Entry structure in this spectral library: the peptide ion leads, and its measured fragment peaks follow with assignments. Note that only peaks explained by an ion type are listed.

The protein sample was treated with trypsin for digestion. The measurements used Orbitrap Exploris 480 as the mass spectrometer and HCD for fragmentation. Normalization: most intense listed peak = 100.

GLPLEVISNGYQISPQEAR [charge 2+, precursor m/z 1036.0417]
143.117 4 a(2)
175.118 9 y(1)
183.149 20 LP-CO internal
211.143 19 LP internal
229.117 2 EV internal
246.156 13 y(2)
268.165 14 b(3)
340.186 52 PLE internal
342.202 2 LEV internal
353.254 3 a(4)
375.197 4 y(3)
381.248 5 b(4)
439.254 41 PLEV internal
482.296 9 a(5)
510.291 19 b(5)
552.338 13 PLEVI internal
581.365 13 a(6)
583.280 3 y(5)-NH3
591.349 3 b(6)-H2O
600.308 50 y(5)
609.359 32 b(6)
639.370 5 PLEVIS internal
670.314 2 y(6)-NH3
687.340 65 y(6)
694.448 6 a(7)
722.443 8 b(7)
800.424 22 y(7)
809.475 3 b(8)
911.457 3 y(8)-NH3
928.482 25 y(8)
942.480 4 y(17)-NH3(2+)
950.989 6 y(17)(2+)
980.539 2 b(10)
1091.545 14 y(9)
1148.566 37 y(10)
1245.583 3 y(11)-NH3
1262.609 32 y(11)
1331.630 3 y(12)-H2O
1332.618 9 y(12)-NH3
1349.640 100 y(12)
1444.714 2 y(13)-H2O
1445.701 7 y(13)-NH3
1462.724 59 y(13)
1544.770 4 y(14)-NH3
1561.792 28 y(14)
1673.816 3 y(15)-NH3
1690.836 13 y(15)
1803.919 3 y(16)
How sure: 99%

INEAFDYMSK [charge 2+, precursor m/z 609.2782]
120.080 27 immonium F
129.102 26 y(1)-H2O
130.086 15 y(1)-NH3
136.075 34 immonium Y
147.112 26 y(1)
200.139 21 a(2)
211.107 37 b(2)-NH3
216.098 21 NE-CO internal
216.133 10 y(2)-H2O
226.082 14 NE-H2O internal
228.134 70 b(2)
234.144 55 y(2)
244.092 36 NE internal
263.102 11 FD internal
279.096 8 DY internal
315.129 18 NEA internal
334.139 16 AFD internal
340.149 31 b(3)-NH3
357.176 23 b(3)
365.184 48 y(3)
411.186 9 b(4)-NH3
426.165 20 FDY internal
463.181 9 EAFD internal
497.204 9 AFDY internal
528.247 60 y(4)
626.244 10 y(5)-NH3
643.274 53 y(5)
790.342 100 y(6)
861.378 82 y(7)
972.411 16 y(8)-H2O
990.421 68 y(8)
1087.440 18 y(9)-NH3
1104.463 70 y(9)
How sure: 99%

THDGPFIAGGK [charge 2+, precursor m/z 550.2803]
110.071 56 immonium H
120.081 6 immonium F
129.102 39 y(1)-H2O
130.086 15 y(1)-NH3
147.113 27 y(1)
186.124 7 y(2)-H2O
204.134 23 y(2)
211.119 17 a(2)
221.103 7 b(2)-H2O
239.114 100 b(2)
253.093 18 HD internal
261.156 40 y(3)
270.109 5 DGP internal
302.150 6 GPF internal
332.192 47 y(4)
336.131 8 b(3)-H2O
354.140 29 b(3)
411.162 6 b(4)
417.178 9 DGPF internal
445.277 17 y(5)
490.750 5 y(10)-H2O(2+)
499.756 60 y(10)(2+)
541.276 8 parent-H2O(2+)
655.282 17 b(6)
689.398 16 y(7)
740.375 7 a(7)
746.419 60 y(8)
768.366 11 b(7)
839.404 7 b(8)
861.445 85 y(9)
896.427 5 b(9)
How sure: 99%

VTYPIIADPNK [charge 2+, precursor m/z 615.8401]
129.102 8 y(1)-H2O
130.086 2 y(1)-NH3
136.075 100 immonium Y
147.113 4 y(1)
173.128 15 a(2)
183.113 14 b(2)-H2O
183.149 21 PI-CO internal
185.092 1 DP-CO internal
201.123 14 b(2)
211.144 17 PI internal
212.103 6 PN internal
213.087 2 DP internal
233.128 4 YP-CO internal
237.123 6 TY-CO internal
247.107 1 TY-H2O internal
261.123 5 YP internal
261.155 4 y(2)
265.119 1 TY internal
300.155 2 IAD internal
324.228 6 PII internal
340.197 3 y(3)-H2O
341.181 4 y(3)-NH3
346.176 9 b(3)-H2O
358.208 53 y(3)
374.207 4 YPI internal
395.264 3 PIIA internal
397.208 2 IADP internal
434.250 21 y(8)(2+)
455.225 1 y(4)-H2O
456.208 1 y(4)-NH3
473.235 8 y(4)
487.291 2 YPII internal
510.291 20 PIIAD internal
515.781 6 y(9)(2+)
544.272 16 y(5)
657.356 32 y(6)
770.439 15 y(7)
849.482 1 y(8)-H2O
867.492 63 y(8)
1030.555 12 y(9)
1131.603 5 y(10)
How sure: 99%